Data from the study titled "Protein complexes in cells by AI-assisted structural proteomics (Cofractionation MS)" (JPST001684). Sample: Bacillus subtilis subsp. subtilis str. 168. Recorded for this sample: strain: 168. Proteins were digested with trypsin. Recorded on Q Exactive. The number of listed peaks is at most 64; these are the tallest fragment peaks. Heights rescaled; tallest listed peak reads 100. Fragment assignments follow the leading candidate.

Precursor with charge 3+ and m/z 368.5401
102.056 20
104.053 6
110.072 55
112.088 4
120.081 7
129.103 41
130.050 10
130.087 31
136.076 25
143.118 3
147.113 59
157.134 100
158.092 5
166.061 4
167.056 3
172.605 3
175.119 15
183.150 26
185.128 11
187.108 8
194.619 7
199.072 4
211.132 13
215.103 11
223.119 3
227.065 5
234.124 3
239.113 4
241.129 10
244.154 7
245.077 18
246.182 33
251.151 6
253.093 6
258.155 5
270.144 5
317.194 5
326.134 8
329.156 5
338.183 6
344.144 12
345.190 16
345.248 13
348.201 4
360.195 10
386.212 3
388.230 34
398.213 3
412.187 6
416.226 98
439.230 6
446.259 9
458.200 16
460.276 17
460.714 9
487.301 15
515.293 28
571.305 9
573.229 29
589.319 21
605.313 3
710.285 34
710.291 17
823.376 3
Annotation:
y1 +K	147.113
y2 +V	246.182
y3 +V	345.248
y4 +D	460.276
y5 +E	589.319
b2 +TR	258.155
b3 +S	345.190
b4 +A	416.226
b5 +V	515.293
y1-H2O	129.103
y1-NH3	130.087
y5-H2O	571.305
b2-NH3	241.129
b4-H2O	398.213
a3	317.194
a4	388.230
a5	487.301
internal-VED-H2O	326.134
internal-VED	344.144
imm(E)	102.056
imm(R-NH3)	112.088
Likeliest peptide: TRSAVEDVVK (almost certain)
Modified residues: none; Calculated monoisotopic mass: 1102.5982 Da; Error: +0.2 ppm; Explained intensity: 48%; Taxon: Bacillus subtilis